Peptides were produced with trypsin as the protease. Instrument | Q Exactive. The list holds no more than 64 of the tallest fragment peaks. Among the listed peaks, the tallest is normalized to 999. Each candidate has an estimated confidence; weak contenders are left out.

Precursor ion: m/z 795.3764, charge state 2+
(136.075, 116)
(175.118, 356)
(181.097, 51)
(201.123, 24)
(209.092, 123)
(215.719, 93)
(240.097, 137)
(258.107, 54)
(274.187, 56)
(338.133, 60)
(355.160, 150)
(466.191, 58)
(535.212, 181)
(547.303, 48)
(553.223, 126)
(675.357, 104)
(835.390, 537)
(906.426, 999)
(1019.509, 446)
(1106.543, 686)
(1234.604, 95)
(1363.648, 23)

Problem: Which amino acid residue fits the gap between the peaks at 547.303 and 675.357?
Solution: The observed gap, 128.054, agrees with the residue mass of glutamine (Q), 128.059.

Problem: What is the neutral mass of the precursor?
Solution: A neutral mass of 1588.738 Da follows from (m/z − 1.00728) × 2.

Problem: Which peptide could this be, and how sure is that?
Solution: EPEQSLAC(cam)QC(cam)LVR (confidence 99%)

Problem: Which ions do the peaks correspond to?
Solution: 175.118 = y1, 201.123 = internal SL, 209.092 = b2-H2O, 240.097 = internal EQ-H2O, 258.107 = internal EQ, 274.187 = y2, 338.133 = b3-H2O, 355.160 = internal PEQ, 466.191 = b4-H2O, 547.303 = y4, 553.223 = b5-H2O, 675.357 = y5, 835.390 = y6, 906.426 = y7, 1019.509 = y8, 1106.543 = y9, 1234.604 = y10, 1363.648 = y11

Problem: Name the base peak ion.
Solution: The annotation at m/z 906.426 is y7, which stands for the last 7 residues (ACQCLVR), charge 1+.

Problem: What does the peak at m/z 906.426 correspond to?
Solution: The ion observed at m/z 906.426 is y7. It represents the last 7 residues (ACQCLVR), charge 1+.

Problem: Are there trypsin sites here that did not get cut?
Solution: No, none.

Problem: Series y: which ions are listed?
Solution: y1, y2, y4, y5, y6, y7, y8, y9, y10 and y11.